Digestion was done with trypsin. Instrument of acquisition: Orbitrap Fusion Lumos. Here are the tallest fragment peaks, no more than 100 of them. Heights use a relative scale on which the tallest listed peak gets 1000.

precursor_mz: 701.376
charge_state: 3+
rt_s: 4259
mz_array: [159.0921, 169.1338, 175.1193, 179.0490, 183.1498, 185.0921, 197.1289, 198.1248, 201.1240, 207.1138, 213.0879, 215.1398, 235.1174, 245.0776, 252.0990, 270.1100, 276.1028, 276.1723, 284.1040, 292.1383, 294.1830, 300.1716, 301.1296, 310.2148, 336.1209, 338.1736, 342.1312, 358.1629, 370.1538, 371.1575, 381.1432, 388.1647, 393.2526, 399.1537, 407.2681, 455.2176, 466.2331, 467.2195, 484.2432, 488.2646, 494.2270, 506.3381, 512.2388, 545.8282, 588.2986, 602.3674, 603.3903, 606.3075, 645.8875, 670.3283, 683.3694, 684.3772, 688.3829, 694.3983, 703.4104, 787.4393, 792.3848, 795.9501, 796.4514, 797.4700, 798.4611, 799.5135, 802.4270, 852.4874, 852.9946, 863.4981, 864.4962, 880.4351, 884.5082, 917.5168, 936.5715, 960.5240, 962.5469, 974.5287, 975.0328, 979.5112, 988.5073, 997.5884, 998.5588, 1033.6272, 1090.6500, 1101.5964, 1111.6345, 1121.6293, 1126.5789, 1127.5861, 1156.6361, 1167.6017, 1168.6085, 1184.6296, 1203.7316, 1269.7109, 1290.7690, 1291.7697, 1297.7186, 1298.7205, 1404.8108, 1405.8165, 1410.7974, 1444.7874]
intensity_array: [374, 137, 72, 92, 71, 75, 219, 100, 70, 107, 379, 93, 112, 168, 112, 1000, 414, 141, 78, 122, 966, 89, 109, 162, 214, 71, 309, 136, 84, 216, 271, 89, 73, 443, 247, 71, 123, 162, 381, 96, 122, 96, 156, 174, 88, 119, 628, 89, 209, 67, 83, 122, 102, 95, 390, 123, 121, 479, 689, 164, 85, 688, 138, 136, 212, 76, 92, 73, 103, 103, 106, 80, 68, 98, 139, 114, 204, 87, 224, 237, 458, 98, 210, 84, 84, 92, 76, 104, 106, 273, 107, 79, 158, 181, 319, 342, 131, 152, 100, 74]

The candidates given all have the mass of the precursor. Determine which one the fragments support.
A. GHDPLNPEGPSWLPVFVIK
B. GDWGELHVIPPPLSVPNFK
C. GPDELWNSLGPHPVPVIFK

Answer: C (GPDELWNSLGPHPVPVIFK). The number of matched b and y ions is 1 for A, 2 for B and 20 for C.

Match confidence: 0.99
Fragment matches: imm(W) = 159.0921 | int PV-CO = 169.1338 | int PD-CO = 185.0921 | int PV = 197.1289 | int SL = 201.1240 | int PD = 213.0879 | int DE = 245.0776 | b(3)-H2O = 252.0990 | b(3) = 270.1100 | y(2)-H2O = 276.1723 | y(2) = 294.1830 | int LW = 300.1716 | int WN = 301.1296 | int PVI = 310.2148 | int PDE = 342.1312 | int DEL = 358.1629 | int WNS-H2O = 370.1538 | a(4) = 371.1575 | b(4)-H2O = 381.1432 | int WNS = 388.1647 | int PVPV = 393.2526 | b(4) = 399.1537 | y(3) = 407.2681 | int PDEL = 455.2176 | a(5) = 484.2432 | b(5)-H2O = 494.2270 | y(4) = 506.3381 | b(5) = 512.2388 | y(10)++ = 545.8282 | y(11)++ = 602.3674 | y(5) = 603.3903 | y(12)++ = 645.8875 | y(13)-NH3++ = 694.3983 | y(14)-NH3++ = 787.4393 | y(14)++ = 795.9501 | y(14)++ isotope = 796.4514 | y(7) = 799.5135 | y(15)++ = 852.4874 | y(15)++ isotope = 852.9946 | y(8) = 936.5715 | y(17)++ = 974.5287 | y(17)++ isotope = 975.0328 | y(9) = 1033.6272 | y(10) = 1090.6500 | y(11) = 1203.7316 | y(12) = 1290.7690 | y(12) isotope = 1291.7697 | y(13) = 1404.8108 | y(13) isotope = 1405.8165